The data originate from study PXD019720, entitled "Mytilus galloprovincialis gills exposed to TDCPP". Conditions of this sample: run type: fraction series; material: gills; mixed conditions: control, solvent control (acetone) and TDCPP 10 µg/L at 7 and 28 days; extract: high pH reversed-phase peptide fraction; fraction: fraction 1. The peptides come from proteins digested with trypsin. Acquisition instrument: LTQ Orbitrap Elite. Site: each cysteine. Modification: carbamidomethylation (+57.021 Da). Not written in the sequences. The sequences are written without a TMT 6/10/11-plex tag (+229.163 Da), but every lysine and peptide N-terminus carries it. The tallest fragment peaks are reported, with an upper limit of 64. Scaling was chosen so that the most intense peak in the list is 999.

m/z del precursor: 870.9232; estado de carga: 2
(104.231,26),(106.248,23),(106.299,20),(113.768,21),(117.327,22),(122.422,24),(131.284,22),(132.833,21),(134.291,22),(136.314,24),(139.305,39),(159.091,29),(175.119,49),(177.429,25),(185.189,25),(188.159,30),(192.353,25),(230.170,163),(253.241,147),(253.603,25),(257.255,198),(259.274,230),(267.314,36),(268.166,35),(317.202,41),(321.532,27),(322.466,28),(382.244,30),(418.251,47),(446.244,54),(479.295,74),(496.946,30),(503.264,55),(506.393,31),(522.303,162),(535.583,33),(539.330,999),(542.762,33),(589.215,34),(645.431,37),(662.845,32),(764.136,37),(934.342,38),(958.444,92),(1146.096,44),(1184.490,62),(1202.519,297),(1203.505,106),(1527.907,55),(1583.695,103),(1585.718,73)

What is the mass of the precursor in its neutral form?
From (m/z − 1.00728) × 2 we get 1739.832 Da.

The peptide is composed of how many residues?
Residue count: 14.

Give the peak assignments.
175.12 -> y1 +R, 539.33 -> y5, 317.20 -> b1 +S, 446.24 -> b2 +E, 503.26 -> b3 +G, 958.44 -> b7, 1202.52 -> b9 +ED, 522.30 -> y5-NH3, 418.25 -> a2, 268.17 -> internal-PAV, 159.09 -> immonium W, 230.17 -> intact tag

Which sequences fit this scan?
1. SEGPGWDEDPPAVR	very strong

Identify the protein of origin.
Uncharacterized protein (MGAL_10B052215, A0A8B6CHD2), residues 282 to 295.

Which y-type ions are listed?
y1 and y5.

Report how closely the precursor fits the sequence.
Expected m/z 870.9232; deviation 0.0 ppm.

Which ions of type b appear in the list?
b1, b2, b3, b7 and b9.